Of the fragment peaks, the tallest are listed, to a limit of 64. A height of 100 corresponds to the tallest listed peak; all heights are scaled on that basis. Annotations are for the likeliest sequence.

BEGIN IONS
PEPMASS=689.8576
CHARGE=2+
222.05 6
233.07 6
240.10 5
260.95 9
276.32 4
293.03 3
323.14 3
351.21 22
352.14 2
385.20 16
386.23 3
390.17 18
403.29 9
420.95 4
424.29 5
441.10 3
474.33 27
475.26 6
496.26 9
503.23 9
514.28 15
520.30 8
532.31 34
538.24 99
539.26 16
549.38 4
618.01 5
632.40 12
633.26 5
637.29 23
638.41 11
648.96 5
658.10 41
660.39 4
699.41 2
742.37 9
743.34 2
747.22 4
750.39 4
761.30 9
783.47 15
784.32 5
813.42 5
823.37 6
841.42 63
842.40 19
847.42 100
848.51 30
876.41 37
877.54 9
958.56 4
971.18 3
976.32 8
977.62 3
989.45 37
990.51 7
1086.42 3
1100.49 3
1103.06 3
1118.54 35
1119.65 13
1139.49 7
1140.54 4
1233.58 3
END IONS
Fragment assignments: 441.10 [y3], 538.24 [y4], 637.29 [y5], 750.39 [y6], 847.42 [y7], 1139.49 [y9], 240.10 [b2], 403.29 [b3], 532.31 [b4], 742.37 [b6], 841.42 [b7], 520.30 [y4-H2O], 958.56 [y8-H2O], 222.05 [b2-H2O], 385.20 [b3-H2O], 514.28 [b4-H2O], 823.37 [b7-H2O], 813.42 [a7], 539.26 [y4 isotope], 638.41 [y5 isotope], 743.34 [b6 isotope], 842.40 [b7 isotope], 848.51 [y7 isotope], 1140.54 [y9 isotope]
Plausible peptides:
1. [-17.0265]-QKYEPLVPM[+15.9949]FK 99%
Share of listed intensity explained: 55%
From protein: Ribonuclease R (rnr, O32231)
Organism: Bacillus subtilis
Measured neutral mass: 1377.701 Da
Order not shown by the fragments: Q1-K2, M9-K11

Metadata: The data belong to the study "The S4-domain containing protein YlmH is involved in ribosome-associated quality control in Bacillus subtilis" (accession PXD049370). Taxon: Bacillus subtilis subsp. subtilis str. 168. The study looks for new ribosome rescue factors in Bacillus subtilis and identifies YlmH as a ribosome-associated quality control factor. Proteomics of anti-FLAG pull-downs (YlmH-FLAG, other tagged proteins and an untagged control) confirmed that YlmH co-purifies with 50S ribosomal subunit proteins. FLAG-tagged protein pulled down with anti-FLAG M2 beads from LB-grown cells, SDS-PAGE, in-gel trypsin digestion, C18 cleanup; Easy-nLC 1200, 50 cm C18 column, 60 min gradient, Q Exactive Plus, HCD, label-free. The sample: strain: 168; material: cells; medium: LB; extract: anti-FLAG affinity pull-down, in-gel tryptic digest. Peptides were generated by digestion with trypsin. For these measurements the instrument was Q Exactive Plus. Low-resolution MS/MS; allow 0.5 m/z on fragment masses.